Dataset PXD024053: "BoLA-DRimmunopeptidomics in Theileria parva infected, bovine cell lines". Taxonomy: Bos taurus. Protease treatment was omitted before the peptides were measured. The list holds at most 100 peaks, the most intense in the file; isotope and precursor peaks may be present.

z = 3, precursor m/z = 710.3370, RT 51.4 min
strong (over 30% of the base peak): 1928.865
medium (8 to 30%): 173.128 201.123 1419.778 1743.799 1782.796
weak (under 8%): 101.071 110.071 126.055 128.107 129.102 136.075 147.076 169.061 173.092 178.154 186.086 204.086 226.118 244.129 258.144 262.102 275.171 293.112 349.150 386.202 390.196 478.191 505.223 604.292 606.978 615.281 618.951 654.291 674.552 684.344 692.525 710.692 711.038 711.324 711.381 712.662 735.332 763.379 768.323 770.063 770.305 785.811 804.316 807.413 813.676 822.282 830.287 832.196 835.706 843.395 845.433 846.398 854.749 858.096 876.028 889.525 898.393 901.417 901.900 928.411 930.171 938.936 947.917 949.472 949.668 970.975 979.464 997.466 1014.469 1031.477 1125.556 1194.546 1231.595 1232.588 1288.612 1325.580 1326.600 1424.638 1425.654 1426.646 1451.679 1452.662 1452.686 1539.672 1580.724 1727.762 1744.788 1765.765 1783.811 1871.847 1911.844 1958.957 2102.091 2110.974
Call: TVGQYEYYKVYMVDKDQ (prob. 99%)
Mods: none
Share of listed intensity explained: 72%
Neutral mass: 2127.989 Da
Residues the ladder does not order: none
Peak annotations: 101.071 immonium Q, 136.075 immonium Y, 147.076 y1, 173.128 a2, 186.086 internal GQ, 201.123 b2, 244.129 internal DK, 258.144 b3, 262.102 y2, 293.112 internal YE, 349.150 internal GQY, 386.202 b4, 390.196 y3, 478.191 internal GQYE, 505.223 y4, 604.292 y5, 735.332 y6, 898.393 y7, 997.466 y8, 1014.469 y16++, 1125.556 y9, 1231.595 b10, 1232.588 b10 isotope, 1288.612 y10, 1451.679 y11, 1452.686 y11 isotope, 1580.724 y12, 1743.799 y13, 1744.788 y13 isotope, 1871.847 y14, 1911.844 y15-NH3, 1928.865 y15